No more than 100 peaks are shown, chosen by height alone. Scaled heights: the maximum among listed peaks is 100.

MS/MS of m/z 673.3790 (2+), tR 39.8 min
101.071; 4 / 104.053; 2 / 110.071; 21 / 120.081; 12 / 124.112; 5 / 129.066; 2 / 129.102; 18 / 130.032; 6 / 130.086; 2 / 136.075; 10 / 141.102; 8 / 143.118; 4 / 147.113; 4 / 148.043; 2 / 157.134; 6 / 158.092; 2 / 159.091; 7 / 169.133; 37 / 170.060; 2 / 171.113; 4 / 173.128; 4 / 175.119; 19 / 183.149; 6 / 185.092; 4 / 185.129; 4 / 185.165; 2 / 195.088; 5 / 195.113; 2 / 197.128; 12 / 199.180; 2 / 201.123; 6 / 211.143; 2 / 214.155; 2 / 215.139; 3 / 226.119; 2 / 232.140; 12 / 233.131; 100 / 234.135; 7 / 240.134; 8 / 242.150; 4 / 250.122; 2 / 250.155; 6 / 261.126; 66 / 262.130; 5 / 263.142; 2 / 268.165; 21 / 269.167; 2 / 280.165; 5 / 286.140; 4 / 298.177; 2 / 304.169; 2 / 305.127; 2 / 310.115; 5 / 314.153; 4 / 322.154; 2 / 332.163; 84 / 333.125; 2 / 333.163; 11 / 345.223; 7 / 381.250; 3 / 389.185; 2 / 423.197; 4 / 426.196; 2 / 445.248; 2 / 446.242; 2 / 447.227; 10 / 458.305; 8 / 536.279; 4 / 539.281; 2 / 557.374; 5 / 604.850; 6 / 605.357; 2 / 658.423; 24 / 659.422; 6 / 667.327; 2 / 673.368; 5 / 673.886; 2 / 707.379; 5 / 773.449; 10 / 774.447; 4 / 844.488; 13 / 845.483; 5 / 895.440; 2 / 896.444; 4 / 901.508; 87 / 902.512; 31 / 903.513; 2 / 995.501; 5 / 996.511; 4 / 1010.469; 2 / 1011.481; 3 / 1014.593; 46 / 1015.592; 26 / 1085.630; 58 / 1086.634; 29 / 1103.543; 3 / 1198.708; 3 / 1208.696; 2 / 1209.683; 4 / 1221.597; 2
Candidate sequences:
1. M[Oxidation]IALGADTVLLGR: confident, 99%
Chemical formula: C58H104N16O18S
Intensity explained: 71%
Bonds covered: 12 of 12
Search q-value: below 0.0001
Interpreted peaks:
| m/z | ion |
|---|---|
| 101.071 | internal-GA-CO |
| 104.053 | imm(M) |
| 129.066 | internal-GA |
| 143.118 | internal-LG-CO |
| 157.134 | internal-IA-CO |
| 158.092 | y(1)-NH3 |
| 171.113 | internal-LG |
| 173.128 | internal-TV-CO |
| 175.119 | y(1) |
| 185.129 | internal-IA |
| 197.128 | b(2)-CH4SO |
| 201.123 | internal-TV |
| 232.140 | y(2) |
| 233.131 | a(2) |
| 234.135 | a(2) iso1 |
| 242.150 | internal-ALG |
| 261.126 | b(2) |
| 262.130 | b(2) iso1 |
| 268.165 | b(3)-CH4SO |
| 269.167 | b(3)-CH4SO iso1 |
| 304.169 | a(3) |
| 314.153 | b(3)-H2O |
| 332.163 | b(3) |
| 345.223 | y(3) |
| 381.250 | b(4)-CH4SO |
| 445.248 | b(4) |
| 458.305 | y(4) |
| 557.374 | y(5) |
| 658.423 | y(6) |
| 659.422 | y(6) iso1 |
| 773.449 | y(7) |
| 774.447 | y(7) iso1 |
| 844.488 | y(8) |
| 901.508 | y(9) |
| 902.512 | y(9) iso1 |
| 903.513 | y(9) iso2 |
| 1014.593 | y(10) |
| 1015.592 | y(10) iso1 |
| 1085.630 | y(11) |
| 1086.634 | y(11) iso1 |
| 1198.708 | y(12) |

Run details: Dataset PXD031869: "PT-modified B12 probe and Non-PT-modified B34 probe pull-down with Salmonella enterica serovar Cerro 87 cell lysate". Species: Salmonella enterica subsp. enterica serovar Cerro. Experimental condition: strain: Cerro 87; material: cell lysate pull-down; medium: LB; treatment: PT-modified DNA probe B12 pull-down. Protein cleavage by trypsin. Measurements were performed with Q Exactive as the instrument.